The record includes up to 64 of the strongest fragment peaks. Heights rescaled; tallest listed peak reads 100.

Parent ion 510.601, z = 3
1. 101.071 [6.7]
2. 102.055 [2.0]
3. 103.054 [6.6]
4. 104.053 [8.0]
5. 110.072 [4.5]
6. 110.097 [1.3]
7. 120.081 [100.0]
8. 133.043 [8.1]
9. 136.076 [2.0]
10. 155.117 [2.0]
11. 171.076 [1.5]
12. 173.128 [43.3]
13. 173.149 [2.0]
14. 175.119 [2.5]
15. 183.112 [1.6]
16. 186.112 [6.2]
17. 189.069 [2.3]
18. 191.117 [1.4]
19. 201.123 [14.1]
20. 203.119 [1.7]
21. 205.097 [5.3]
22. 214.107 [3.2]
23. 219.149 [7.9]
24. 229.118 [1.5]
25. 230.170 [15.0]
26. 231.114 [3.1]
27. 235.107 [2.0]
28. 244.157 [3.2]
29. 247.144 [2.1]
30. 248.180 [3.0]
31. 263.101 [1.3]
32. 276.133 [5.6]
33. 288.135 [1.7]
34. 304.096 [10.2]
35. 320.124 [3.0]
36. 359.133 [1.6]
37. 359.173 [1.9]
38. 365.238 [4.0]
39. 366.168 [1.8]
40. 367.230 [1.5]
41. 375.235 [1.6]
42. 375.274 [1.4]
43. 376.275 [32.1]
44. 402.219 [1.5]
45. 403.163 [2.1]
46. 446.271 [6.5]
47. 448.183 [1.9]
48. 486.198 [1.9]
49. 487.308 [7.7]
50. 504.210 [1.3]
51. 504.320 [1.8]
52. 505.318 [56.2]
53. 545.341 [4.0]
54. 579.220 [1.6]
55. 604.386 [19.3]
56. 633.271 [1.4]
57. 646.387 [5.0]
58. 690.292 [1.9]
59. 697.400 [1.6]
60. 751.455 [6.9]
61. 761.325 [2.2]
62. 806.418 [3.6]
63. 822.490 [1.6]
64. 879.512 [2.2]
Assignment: TVMGDFGAFVEK(+229.16) (99%)
Elemental formula: C67[13C]4H109N14[15N]O20S | Calculated monoisotopic mass: 1528.7799 Da | Share of listed intensity explained: 80% | Bonds covered: 8 of 11 | Precursor neutral mass: 1528.781 Da | Order not fixed by the main ion series: T1-V2, M3-D5
Peaks accounted for:
1. 101.071 [6.7] [?]
2. 102.055 [2.0] [imm. E]
3. 103.054 [6.6] [?]
4. 104.053 [8.0] [imm. M]
5. 110.072 [4.5] [?]
6. 110.097 [1.3] [?]
7. 120.081 [100.0] [imm. F]
8. 133.043 [8.1] [?]
9. 136.076 [2.0] [?]
10. 155.117 [2.0] [?]
11. 171.076 [1.5] [?]
12. 173.128 [43.3] [a2]
13. 173.149 [2.0] [?]
14. 175.119 [2.5] [?]
15. 183.112 [1.6] [b2-H2O]
16. 186.112 [6.2] [?]
17. 189.069 [2.3] [int(MG)]
18. 191.117 [1.4] [?]
19. 201.123 [14.1] [b2]
20. 203.119 [1.7] [int(VM-CO)]
21. 205.097 [5.3] [int(FG)]
22. 214.107 [3.2] [?]
23. 219.149 [7.9] [int(FV-CO)]
24. 229.118 [1.5] [int(VE)]
25. 230.170 [15.0] [whole tag]
26. 231.114 [3.1] [int(VM)]
27. 235.107 [2.0] [int(DF-CO)]
28. 244.157 [3.2] [y2-H2O 2+]
29. 247.144 [2.1] [int(FV)]
30. 248.180 [3.0] [?]
31. 263.101 [1.3] [int(DF)]
32. 276.133 [5.6] [int(FGA)]
33. 288.135 [1.7] [int(VMG)]
34. 304.096 [10.2] [int(MGD)]
35. 320.124 [3.0] [int(GDF)]
36. 359.133 [1.6] [?]
37. 359.173 [1.9] [?]
38. 365.238 [4.0] [?]
39. 366.168 [1.8] [?]
40. 367.230 [1.5] [y4-H2O 2+]
41. 375.235 [1.6] [?]
42. 375.274 [1.4] [?]
43. 376.275 [32.1] [y1]
44. 402.219 [1.5] [?]
45. 403.163 [2.1] [int(VMGD)]
46. 446.271 [6.5] [?]
47. 448.183 [1.9] [?]
48. 486.198 [1.9] [b5-H2O]
49. 487.308 [7.7] [y2-H2O]
50. 504.210 [1.3] [b5]
51. 504.320 [1.8] [?]
52. 505.318 [56.2] [y2]
53. 545.341 [4.0] [?]
54. 579.220 [1.6] [?]
55. 604.386 [19.3] [y3]
56. 633.271 [1.4] [b6-H2O]
57. 646.387 [5.0] [?]
58. 690.292 [1.9] [b7-H2O]
59. 697.400 [1.6] [?]
60. 751.455 [6.9] [y4]
61. 761.325 [2.2] [b8-H2O]
62. 806.418 [3.6] [?]
63. 822.490 [1.6] [y5]
64. 879.512 [2.2] [y6]

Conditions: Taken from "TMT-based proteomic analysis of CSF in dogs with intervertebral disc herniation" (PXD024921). Species of origin: Canis lupus familiaris. The enzyme used for digestion was trypsin. Instrument for these spectra: Q Exactive Plus.